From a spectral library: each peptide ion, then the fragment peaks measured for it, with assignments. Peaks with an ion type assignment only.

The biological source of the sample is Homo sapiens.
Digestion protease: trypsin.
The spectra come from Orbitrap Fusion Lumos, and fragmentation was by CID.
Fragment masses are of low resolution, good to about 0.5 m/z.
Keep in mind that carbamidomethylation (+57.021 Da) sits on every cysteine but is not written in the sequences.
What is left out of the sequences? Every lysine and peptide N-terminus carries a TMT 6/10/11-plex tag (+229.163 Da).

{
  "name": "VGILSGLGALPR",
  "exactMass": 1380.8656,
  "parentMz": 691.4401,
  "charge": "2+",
  "mass": [1110.9,1054.6,1053.6,997.7,926.7,883.5,770.3,756.5,682.5,612.3,499.2,386.2,329.3,272.1,255.1],
  "h": [31,16,40,10,10,47,23,25,100,9,24,12,15,17,9],
  "ion": ["b10","y11 M+1","y11","b9","b8","y9","y8","b6","precursor-H2O++","b4","b3","b2","b1","y2","y2-NH3"]
}
Assignment confidence: secure

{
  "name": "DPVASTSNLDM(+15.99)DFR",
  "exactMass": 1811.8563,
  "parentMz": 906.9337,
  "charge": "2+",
  "mass": [1491.6,1469.7,1468.7,1229.7,898.0,612.3,584.2,345.2,322.1],
  "h": [72,20,84,100,38,27,40,85,79],
  "ion": ["b12","y13 M+1","y13","b10","precursor-H2O++","b4","y4","b1","y2"]
}
Assignment confidence: secure

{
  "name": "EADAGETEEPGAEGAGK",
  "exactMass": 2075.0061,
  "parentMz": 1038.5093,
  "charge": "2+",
  "mass": [1531.8,1515.7,1514.8,1460.7,1386.6,1274.6,1173.6,1161.6,1156.7,1027.4,1026.5,1014.4,915.5,903.5,859.6,818.5,802.3,761.4,690.4,673.3,617.3,616.3,562.5,561.3,546.3,545.3,433.3,430.2,376.3,359.2],
  "h": [21,9,7,6,7,14,6,57,8,8,7,8,100,11,12,8,27,7,10,11,6,12,11,31,25,64,15,8,5,10],
  "ion": ["y14","b13","y14-NH3","y13","b12","y11","y10","b9","y10-NH3","y9-NH3","y9-H2O","b8-H2O","y8","b7","y16++","y7","b6","y6","y5","b5","b4 M+1","b4","y4 M+1","y4","b3 M+1","b3","y2","b2","y1","b1"]
}
Assignment confidence: secure

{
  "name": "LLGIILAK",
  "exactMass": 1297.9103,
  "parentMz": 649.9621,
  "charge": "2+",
  "mass": [957.5,956.6,852.4,843.5,739.5,673.4,641.1,561.5,560.3,514.3,513.5,456.2,447.3,376.3,343.2],
  "h": [17,81,51,100,66,90,30,23,70,18,60,67,55,58,55],
  "ion": ["y7 M+1","y7","b6","y6","b5","y4","precursor-H2O++","y3 M+1","y3","b3 M+1","b3","b2","y2","y1","b1"]
}
Assignment confidence: secure

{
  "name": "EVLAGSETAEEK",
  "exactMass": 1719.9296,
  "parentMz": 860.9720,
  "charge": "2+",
  "mass": [1263.7,1150.6,1079.5,807.5,806.5,705.4,699.4,671.4,642.3,634.3,571.3,505.3,487.3,459.3,458.3,430.2,376.2,359.2,331.2],
  "h": [26,44,57,34,53,30,24,77,63,25,86,43,63,30,100,28,56,76,29],
  "ion": ["y10","y9","y8","y5 M+1","y5","y4","b5","a5","b4","y3","b3","y2","y2-H2O","b2 M+1","b2","a2","y1","b1","a1"]
}
Assignment confidence: secure

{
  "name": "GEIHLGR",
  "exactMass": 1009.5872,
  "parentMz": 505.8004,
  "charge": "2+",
  "mass": [836.5,779.4,724.3,667.4,666.3,648.4,638.4,595.3,530.3,529.3,496.9,482.5,418.7,416.3,390.2,388.2,345.2,333.7,328.2,287.2,232.1,175.1,158.1],
  "h": [32,13,4,2,36,2,8,38,2,30,100,15,21,43,15,8,7,55,5,3,3,11,2],
  "ion": ["b6","b5","y6","b4 M+1","b4","b4-H2O","a4","y5","b3 M+1","b3","precursor-H2O++","y4","b6++","b2","b5++","a2","y3","b4++","y3-NH3","b1","y2","y1","y1-NH3"]
}
Assignment confidence: secure